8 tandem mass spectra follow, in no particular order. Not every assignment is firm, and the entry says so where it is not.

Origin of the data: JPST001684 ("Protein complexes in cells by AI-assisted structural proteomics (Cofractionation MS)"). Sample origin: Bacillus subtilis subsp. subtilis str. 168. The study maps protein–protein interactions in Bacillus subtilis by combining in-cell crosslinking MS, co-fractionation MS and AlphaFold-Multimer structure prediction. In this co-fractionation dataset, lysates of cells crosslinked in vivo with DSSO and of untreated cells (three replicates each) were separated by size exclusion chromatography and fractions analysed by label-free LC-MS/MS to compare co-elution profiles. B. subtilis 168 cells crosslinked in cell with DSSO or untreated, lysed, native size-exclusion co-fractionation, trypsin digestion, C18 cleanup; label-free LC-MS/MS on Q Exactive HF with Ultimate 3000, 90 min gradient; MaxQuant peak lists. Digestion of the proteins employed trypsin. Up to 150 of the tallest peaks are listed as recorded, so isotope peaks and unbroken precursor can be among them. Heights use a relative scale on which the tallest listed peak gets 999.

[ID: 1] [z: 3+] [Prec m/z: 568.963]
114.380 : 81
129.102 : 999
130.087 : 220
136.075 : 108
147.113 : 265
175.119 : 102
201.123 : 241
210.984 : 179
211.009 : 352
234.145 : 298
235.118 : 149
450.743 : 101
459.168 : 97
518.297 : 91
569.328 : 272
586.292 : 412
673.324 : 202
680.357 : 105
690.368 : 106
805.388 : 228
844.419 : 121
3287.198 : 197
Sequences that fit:
1) RINSN(deam)SKVDDVELSK 70%
2) RIN(deam)SNSKVDDVELSK 20%
The fragments leave the site open.
Explained peaks (best match):
- 129.10: y1-H2O
- 586.29: b5
- 234.15: y2
- 147.11: y1
- 805.39: y7
- 130.09: y1-NH3
- 673.32: b6
- 690.37: y6
- 450.74: b8++
- 459.17: int DDVE

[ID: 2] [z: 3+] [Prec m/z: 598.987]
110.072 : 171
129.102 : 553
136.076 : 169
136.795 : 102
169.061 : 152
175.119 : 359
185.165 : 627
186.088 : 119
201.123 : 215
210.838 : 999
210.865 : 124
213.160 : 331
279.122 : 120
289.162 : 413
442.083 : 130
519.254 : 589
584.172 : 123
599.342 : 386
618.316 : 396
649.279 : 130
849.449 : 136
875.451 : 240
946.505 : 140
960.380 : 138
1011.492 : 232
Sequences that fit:
1) VLGTHVNQAGSLVTENR 90%
Cleavages seen: 7 of 16; Cleavage: one end was not made by the enzyme
Explained peaks:
- 185.17: a2
- 519.25: y4
- 289.16: y2
- 618.32: y5
- 175.12: y1
- 213.16: b2
- 875.45: y8
- 201.12: int SL
- 110.07: immonium H
- 946.51: y9
- 849.45: b8

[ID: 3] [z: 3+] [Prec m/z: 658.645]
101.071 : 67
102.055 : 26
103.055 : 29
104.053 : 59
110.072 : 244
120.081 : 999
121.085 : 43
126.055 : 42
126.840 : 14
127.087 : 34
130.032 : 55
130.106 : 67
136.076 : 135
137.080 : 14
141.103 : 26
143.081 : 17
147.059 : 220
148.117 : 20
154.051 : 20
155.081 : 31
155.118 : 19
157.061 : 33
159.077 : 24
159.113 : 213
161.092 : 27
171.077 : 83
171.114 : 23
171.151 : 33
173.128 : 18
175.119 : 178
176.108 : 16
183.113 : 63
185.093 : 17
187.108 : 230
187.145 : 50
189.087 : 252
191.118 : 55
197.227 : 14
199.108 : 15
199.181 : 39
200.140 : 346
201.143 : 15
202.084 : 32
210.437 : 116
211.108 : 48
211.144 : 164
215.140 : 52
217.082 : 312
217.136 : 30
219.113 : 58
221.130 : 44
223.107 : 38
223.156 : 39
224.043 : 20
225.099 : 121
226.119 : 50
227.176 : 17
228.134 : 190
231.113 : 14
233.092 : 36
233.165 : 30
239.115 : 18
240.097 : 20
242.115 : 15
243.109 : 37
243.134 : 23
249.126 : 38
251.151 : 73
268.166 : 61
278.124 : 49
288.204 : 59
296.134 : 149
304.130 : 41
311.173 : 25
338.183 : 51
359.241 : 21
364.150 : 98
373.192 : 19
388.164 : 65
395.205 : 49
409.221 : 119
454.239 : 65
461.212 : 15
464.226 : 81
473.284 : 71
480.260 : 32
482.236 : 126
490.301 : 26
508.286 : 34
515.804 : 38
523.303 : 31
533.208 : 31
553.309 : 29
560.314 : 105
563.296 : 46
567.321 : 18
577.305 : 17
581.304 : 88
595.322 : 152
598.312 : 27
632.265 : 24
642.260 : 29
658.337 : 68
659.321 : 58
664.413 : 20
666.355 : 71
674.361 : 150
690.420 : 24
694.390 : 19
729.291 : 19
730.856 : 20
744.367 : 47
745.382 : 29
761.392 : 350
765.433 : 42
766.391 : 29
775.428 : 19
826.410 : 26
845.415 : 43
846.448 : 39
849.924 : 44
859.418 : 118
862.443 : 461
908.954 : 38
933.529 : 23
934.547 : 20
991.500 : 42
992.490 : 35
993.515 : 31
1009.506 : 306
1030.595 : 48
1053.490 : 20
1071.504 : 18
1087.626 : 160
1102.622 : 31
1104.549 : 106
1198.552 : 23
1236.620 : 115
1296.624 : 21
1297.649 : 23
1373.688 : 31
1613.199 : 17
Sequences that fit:
1) SEFANGAC[+71.0371]LFTSNSNAIR via the M+1 peak 90%
Explained peaks:
- 120.08: immonium F
- 862.44: y8
- 761.39: y7
- 217.08: b2
- 1009.51: y9
- 189.09: a2
- 175.12: y1
- 674.36: y6
- 560.31: y5
- 364.15: b3
- 473.28: y4
- 288.20: y2
- 744.37: y7-NH3
- 121.09: immonium F isotope
- 845.42: y8-NH3
- 991.50: y9-H2O
- 243.11: int ANG
- 992.49: y9-NH3
- 102.06: immonium E
- 359.24: y3
- 1296.62: y11

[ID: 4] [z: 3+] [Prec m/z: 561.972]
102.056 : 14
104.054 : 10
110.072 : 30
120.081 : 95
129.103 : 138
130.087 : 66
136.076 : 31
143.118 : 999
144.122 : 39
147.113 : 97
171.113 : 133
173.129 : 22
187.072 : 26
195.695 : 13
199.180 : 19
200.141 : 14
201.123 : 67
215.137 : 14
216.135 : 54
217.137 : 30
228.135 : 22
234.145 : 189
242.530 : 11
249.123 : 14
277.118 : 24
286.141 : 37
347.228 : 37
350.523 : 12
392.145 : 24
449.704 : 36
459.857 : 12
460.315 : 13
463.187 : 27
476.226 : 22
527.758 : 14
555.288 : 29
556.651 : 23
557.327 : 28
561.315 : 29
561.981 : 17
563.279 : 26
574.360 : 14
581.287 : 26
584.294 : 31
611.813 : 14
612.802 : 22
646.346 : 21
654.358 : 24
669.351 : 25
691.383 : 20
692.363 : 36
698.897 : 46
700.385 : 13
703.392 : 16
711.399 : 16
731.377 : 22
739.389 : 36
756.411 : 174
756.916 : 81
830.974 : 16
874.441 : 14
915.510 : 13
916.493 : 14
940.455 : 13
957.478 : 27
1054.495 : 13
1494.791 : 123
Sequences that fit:
1) GIDGFRLDVINLISK with an aluminium ion in place of three protons (+23.958 Da) (unlocalised) 90%
Explained peaks:
- 143.12: a2
- 234.15: y2
- 129.10: y1-H2O
- 171.11: b2
- 147.11: y1
- 120.08: immonium F
- 201.12: int IS
- 130.09: y1-NH3
- 216.14: y2-H2O
- 144.12: a2 isotope
- 286.14: b3
- 347.23: y3
- 449.70: b8++
- 557.33: y5-NH3
- 669.35: b12++
- 476.23: int DGFR
- 612.80: b11++
- 228.14: int IN
- 173.13: int IS-CO
- 691.38: y12-NH3++
- 574.36: y5
- 200.14: int IN-CO
- 460.32: y4

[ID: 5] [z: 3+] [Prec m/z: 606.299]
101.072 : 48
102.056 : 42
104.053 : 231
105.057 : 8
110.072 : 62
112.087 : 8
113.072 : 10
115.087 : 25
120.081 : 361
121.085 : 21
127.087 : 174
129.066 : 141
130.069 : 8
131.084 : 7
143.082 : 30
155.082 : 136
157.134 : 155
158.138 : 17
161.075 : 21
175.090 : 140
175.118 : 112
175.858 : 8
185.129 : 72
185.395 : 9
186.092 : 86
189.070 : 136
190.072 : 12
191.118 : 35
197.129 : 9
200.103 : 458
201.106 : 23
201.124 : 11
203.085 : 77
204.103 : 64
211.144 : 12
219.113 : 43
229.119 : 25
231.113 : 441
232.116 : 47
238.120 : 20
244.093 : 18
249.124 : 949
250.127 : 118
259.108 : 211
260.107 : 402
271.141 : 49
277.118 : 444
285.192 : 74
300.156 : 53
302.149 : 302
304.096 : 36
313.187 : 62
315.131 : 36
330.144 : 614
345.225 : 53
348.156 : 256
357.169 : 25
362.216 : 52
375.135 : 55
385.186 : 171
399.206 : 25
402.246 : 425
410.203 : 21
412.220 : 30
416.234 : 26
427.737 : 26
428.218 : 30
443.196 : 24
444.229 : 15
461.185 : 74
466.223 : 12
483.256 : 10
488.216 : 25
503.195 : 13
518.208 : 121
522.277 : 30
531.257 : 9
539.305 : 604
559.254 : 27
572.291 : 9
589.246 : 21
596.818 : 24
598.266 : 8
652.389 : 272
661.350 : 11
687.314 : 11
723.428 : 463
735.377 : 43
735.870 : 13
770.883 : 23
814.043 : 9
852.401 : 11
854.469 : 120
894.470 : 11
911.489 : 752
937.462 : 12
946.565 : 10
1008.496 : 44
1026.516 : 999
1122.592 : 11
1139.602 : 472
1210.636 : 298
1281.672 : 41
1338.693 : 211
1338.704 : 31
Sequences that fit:
1) EFAMGAALN(deam)GMALHGGLR 99%
Cleavages seen: 15 of 17
Explained peaks:
- 1026.52: y10
- 249.12: a2
- 911.49: y9
- 330.14: b3-H2O
- 539.31: y5
- 1139.60: y11
- 723.43: y7
- 200.10: int GAA
- 277.12: b2
- 402.25: y4
- 260.11: int AMG
- 120.08: immonium F
- 1210.64: y12
- 652.39: y6
- 348.16: b3
- 104.05: immonium M
- 1338.69: y14
- 259.11: b2-H2O
- 157.13: int AL-CO
- 129.07: int GA
- 175.09: int AM-CO
- 189.07: int MG
- 518.21: b5-H2O
- 854.47: y8
- 250.13: a2 isotope
- 175.12: y1
- 203.09: int AM
- 461.19: b4-H2O
- 185.13: int AL
- 110.07: immonium H
- 313.19: int GAAL
- 375.14: int N(deam)GMA
- 300.16: int ALN(deam)
- 345.23: y3
- 362.22: y7++
- 101.07: int GA-CO
- 735.38: y15++
- 219.11: int FA
- 102.06: a1
- 1281.67: y13
- 304.10: int N(deam)GM
- 191.12: int FA-CO
- 143.08: int AA
- 522.28: y5-NH3
- 427.74: y8++
- 229.12: int LN(deam)
- 115.09: int AA-CO
- 201.11: int GAA isotope
- 770.88: y16++
- 161.08: int MG-CO
- 121.09: immonium F isotope
- 589.25: b6-H2O
- 158.14: int AL-CO isotope
- 190.07: int MG isotope
- 201.12: int LN(deam)-CO
- 130.07: int GA isotope
- 112.09: immonium R-NH3
- 105.06: immonium M isotope

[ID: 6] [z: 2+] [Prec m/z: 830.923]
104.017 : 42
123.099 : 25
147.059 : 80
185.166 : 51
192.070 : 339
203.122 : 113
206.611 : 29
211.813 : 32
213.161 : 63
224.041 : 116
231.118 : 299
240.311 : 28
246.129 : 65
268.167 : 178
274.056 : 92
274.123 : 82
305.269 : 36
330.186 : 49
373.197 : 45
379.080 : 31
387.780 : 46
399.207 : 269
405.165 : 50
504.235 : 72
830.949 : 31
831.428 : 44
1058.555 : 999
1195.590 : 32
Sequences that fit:
1) VMVC[+71.0371]VPSGITAVEER 35%
2) another sequence or form 65%
Explained peaks:
- 1058.56: b10
- 231.12: b2
- 203.12: a2
- 274.12: int VC[+71.0371]
- 504.24: b4
- 246.13: int VC[+71.0371]-CO
- 405.17: int MVC[+71.0371]
- 330.19: b3

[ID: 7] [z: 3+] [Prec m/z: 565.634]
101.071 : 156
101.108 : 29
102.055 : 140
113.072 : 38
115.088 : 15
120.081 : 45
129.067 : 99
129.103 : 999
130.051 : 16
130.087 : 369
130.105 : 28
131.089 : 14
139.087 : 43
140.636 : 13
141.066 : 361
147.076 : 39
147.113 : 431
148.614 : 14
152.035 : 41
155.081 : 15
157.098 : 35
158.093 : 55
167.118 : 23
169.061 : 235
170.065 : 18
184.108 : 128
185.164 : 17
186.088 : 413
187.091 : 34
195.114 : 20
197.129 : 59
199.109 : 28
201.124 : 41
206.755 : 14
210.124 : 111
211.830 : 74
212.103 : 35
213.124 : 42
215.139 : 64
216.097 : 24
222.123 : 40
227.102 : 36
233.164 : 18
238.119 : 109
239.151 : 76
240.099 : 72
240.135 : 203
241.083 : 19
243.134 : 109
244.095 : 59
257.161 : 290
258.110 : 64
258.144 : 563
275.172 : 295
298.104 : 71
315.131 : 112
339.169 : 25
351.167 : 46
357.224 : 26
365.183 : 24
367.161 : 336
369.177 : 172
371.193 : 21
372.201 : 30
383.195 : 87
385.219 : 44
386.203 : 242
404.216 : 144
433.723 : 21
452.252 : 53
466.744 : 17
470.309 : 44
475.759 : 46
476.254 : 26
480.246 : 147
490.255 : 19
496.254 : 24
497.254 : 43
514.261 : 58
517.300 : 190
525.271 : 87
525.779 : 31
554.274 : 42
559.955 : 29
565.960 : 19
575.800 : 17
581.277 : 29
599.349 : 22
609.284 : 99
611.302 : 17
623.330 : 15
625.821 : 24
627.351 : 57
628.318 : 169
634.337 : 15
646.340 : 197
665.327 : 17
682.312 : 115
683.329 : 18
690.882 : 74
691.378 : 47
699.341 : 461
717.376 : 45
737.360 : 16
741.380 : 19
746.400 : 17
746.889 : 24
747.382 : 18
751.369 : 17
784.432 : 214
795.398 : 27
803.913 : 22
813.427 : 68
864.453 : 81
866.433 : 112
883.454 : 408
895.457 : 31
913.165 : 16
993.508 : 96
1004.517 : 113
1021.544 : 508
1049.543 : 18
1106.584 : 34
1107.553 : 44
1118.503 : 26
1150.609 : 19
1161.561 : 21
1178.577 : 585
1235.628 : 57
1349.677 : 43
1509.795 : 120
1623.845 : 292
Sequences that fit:
1) TYTEKELIEALQ(deam)QK 65%
2) another sequence or form 35%
Explained peaks:
- 129.10: y1-H2O
- 1178.58: b10
- 258.14: y2-NH3
- 147.11: y1
- 130.09: y1-NH3
- 275.17: y2
- 257.16: y2-H2O
- 386.20: y3-H2O
- 646.34: b11++
- 517.30: y4
- 101.07: immonium Q
- 404.22: y3
- 102.06: immonium E
- 813.43: y7-NH3
- 717.38: y6
- 1107.55: b9
- 554.27: b9++
- 101.11: immonium K
- 559.96: p-NH3+++
- 581.28: b10-NH3++
- 130.11: y1-H2O isotope
- 371.19: int LQ(deam)Q
- 1161.56: b10-NH3
- 131.09: y1-NH3 isotope

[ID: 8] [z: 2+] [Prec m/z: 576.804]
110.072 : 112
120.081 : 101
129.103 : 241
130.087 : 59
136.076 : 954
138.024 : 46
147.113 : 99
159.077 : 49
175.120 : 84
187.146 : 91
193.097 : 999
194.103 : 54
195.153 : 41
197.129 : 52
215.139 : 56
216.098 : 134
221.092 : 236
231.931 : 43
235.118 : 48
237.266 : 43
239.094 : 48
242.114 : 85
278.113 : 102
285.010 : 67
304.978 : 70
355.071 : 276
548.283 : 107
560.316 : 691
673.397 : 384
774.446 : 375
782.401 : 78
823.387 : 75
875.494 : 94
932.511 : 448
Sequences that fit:
1) GYGTTLGNSLR(me) 55%
2) another sequence or form 45%
Explained peaks:
- 193.10: a2
- 136.08: immonium Y
- 560.32: y5
- 932.51: y9
- 673.40: y6
- 774.45: y7
- 221.09: b2
- 278.11: b3
- 875.49: y8
- 187.15: int TL-CO
- 215.14: int TL
- 194.10: a2 isotope
- 197.13: int TL-H2O
- 159.08: int GT